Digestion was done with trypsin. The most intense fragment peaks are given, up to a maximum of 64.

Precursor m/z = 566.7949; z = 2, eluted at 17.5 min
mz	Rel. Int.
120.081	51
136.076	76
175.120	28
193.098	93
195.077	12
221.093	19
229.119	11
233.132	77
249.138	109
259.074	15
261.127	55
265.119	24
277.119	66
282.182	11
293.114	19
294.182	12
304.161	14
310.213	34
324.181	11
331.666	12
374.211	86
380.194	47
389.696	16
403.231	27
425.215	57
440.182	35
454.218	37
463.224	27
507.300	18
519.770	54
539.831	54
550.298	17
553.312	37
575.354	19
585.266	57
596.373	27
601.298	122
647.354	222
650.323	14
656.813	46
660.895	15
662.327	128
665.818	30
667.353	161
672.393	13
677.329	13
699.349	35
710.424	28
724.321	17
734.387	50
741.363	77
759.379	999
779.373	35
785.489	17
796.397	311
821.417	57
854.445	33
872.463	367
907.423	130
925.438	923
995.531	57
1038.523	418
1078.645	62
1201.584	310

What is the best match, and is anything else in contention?
M[+15.9949]ILPPQFDR
Estimated confidence: 0.99

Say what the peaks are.
120.081 imm. F, 175.120 y1, 233.132 a2, 261.127 b2, 310.213 b3-CH4SO, 331.666 y5++, 374.211 b3, 380.194 y6++, 585.266 internal PPQFD, 662.327 y5, 741.363 y6-H2O, 759.379 y6, 854.445 y7-H2O, 872.463 y7

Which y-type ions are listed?
y1, y5, y6 and y7.

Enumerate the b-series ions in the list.
b2 and b3.

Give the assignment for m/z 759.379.
m/z 759.379 represents y6, namely the last 6 residues (PPQFDR), charge 1+.